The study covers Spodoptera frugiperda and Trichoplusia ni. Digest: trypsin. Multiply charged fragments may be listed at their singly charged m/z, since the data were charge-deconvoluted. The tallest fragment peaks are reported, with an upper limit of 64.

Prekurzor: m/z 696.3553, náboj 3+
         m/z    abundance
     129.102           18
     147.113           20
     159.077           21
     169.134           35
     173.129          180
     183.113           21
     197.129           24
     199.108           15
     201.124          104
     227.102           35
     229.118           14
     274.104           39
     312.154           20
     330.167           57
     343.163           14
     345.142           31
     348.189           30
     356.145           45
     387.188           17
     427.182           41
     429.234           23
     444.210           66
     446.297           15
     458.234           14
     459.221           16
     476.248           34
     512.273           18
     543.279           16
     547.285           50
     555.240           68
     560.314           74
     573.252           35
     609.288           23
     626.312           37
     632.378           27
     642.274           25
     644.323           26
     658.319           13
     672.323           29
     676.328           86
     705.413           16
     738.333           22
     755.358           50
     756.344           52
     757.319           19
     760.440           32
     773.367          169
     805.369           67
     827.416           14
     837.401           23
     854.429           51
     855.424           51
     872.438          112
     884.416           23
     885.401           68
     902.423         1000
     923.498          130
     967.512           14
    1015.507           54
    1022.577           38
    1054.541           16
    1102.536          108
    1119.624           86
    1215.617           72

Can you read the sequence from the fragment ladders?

The precursor, m/z 696.3553 with charge state 3+, has neutral mass 2086.044 Da.

Series: y; read from: C-terminus; start: water plus a proton (19.018):
y1 147.113: +128.095 = K
y3 348.189: +201.076 = a gap that fits N + S (order open)
y4 476.248: +128.059 = Q
y5 547.285: +71.037 = A
y6 676.328: +129.043 = E
y7 805.369: +129.041 = E
y8 902.423: +97.054 = P
y9 1015.507: +113.084 = L/I
y10 1102.536: +87.029 = S
y11 1215.617: +113.081 = L/I
Difference between MH+ and the last y ion: 871.43 = residues left unassigned

Reading the b ions from the N-terminus, with a proton (1.007) as the start:
b2 201.124: +200.117 = a gap that fits L/I + S, or T + V (order open)
b3 330.167: +129.043 = E
b4 429.234: +99.067 = V
b6 644.323: +215.089 = a gap that fits N + T, or Q + S (order open)
b7 773.367: +129.044 = E
b8 872.438: +99.071 = V

Partial sequence: <200.117>EV<215.089>EVLSLPEEAQ<201.076>K. L = Leu or Ile.

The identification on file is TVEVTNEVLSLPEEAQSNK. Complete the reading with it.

200.117: TV, 200.116 by calculation
215.089: TN, 215.091 by calculation
201.076: SN, 201.075 by calculation
The peptide's calculated mass is 2086.043 Da.

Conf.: 99%
Explained peaks: 902.423 (y8); 173.129 (a2); 773.367 (b7); 872.438 (b8); 1102.536 (y10); 201.124 (b2); 676.328 (y6); 1215.617 (y11); 885.401 (y8-NH3); 555.240 (int. PEEAQ); 805.369 (y7); 444.210 (int. EVTN); 330.167 (b3); 1015.507 (y9); 756.344 (b7-NH3); 854.429 (b8-H2O); 755.358 (b7-H2O); 547.285 (y5); 356.145 (int. PEE); 427.182 (int. PEEA); 626.312 (b6-H2O); 227.102 (int. PE); 476.248 (y4); 345.142 (int. TNE); 348.189 (y3); 644.323 (b6); 642.274 (int. PEEAQS); 884.416 (y8-H2O); 429.234 (b4); 183.113 (b2-H2O); 312.154 (b3-H2O); 147.113 (y1); 129.102 (y1-H2O); 512.273 (b5-H2O); 1054.541 (b10-H2O); 459.221 (y4-NH3); 199.108 (int. PE-CO); 967.512 (b9-H2O); 229.118 (int. VE); 343.163 (int. NEV); 458.234 (y4-H2O); 658.319 (y6-H2O)